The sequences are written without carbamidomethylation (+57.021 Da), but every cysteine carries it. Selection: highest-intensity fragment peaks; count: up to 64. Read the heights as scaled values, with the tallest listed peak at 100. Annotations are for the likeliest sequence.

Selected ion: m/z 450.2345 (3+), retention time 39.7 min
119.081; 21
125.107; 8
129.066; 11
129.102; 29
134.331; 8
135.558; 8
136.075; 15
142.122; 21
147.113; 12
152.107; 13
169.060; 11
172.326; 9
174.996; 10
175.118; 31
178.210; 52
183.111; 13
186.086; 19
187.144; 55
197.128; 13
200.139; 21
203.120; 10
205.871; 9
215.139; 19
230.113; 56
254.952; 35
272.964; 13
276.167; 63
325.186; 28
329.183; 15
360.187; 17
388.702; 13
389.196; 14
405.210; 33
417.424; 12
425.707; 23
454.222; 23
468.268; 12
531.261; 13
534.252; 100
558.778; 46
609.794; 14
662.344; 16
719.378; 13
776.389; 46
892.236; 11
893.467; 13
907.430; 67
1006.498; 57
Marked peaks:
  175.12 y1 +R
  276.17 y2 +T
  405.21 y3 +E
  534.25 y4 +E
  776.39 y5 +K[GG]
  388.70 y5^2+
  907.43 y6 +M
  454.22 y6^2+
  1006.50 y7 +V
  215.14 b2 +LT
  558.78 y8-H2O^2+
  609.79 y9-NH3^2+
  197.13 b2-H2O
  325.19 b3-H2O
  187.14 a2
  230.11 internal-TQ
  329.18 internal-TQV
Best match: LTQVMK[GG]EETR - near certain
Formula: C55H97N17O20S
Precursor error: +0.0 ppm
Intensity explained: 58%
Bonds covered: 8 of 9
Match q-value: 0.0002
From protein: RAD50-interacting protein 1 (RINT1, Q6NUQ1)
Protein positions: 520-529
Species: Homo sapiens
Order taken from the database: L1-T2

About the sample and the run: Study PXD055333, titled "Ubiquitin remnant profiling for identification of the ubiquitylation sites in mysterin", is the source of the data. The sample is from Homo sapiens. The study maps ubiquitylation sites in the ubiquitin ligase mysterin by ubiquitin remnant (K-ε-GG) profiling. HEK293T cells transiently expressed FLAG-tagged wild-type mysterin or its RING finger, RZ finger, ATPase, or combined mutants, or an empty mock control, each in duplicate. Conditions of this sample: strain: HEK293T; material: cells; genotype: mysterin wild type overexpression; extract: K-ε-GG ubiquitin remnant peptide enrichment. The protease here was trypsin. Fragmentation was carried out by HCD, with Orbitrap Fusion Lumos as the instrument.